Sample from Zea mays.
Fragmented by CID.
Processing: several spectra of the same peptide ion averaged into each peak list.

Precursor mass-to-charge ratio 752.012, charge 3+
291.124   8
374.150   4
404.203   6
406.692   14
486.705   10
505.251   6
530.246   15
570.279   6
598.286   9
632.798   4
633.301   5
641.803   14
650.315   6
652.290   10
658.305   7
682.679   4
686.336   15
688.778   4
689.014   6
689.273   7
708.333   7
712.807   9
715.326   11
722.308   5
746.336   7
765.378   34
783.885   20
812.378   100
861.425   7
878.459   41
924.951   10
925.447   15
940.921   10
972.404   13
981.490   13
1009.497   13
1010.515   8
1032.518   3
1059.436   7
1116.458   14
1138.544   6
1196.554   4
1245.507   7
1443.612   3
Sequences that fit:
* VTHANEIIMEGSC[Carbamidomethyl]PGQRPEE (confidence 99%)
Modified residues: carbamidomethylation on C13; Chemical formula: C92H148N28O34S2; Explained intensity: 77%
Peak annotations:
374.150 → y(3)
406.692 → y(7)(2+)
486.705 → y(8)(2+)
505.251 → b(9)(2+)
530.246 → y(4)
598.286 → b(11)(2+)
632.798 → b(12)-18(2+)
633.301 → b(12)-18(2+) isotope
641.803 → b(12)(2+)
652.290 → b(6)
658.305 → y(5)
688.778 → y(12)(2+)
689.273 → y(12)(2+) isotope
712.807 → b(13)-18(2+)
715.326 → y(6)
765.378 → b(7)
812.378 → y(7)
861.425 → b(8)-17
878.459 → b(8)
940.921 → b(17)(2+)
972.404 → y(8)
981.490 → a(9)
1009.497 → b(9)
1010.515 → b(9) isotope
1059.436 → y(9)
1116.458 → y(10)
1138.544 → b(10)
1245.507 → y(11)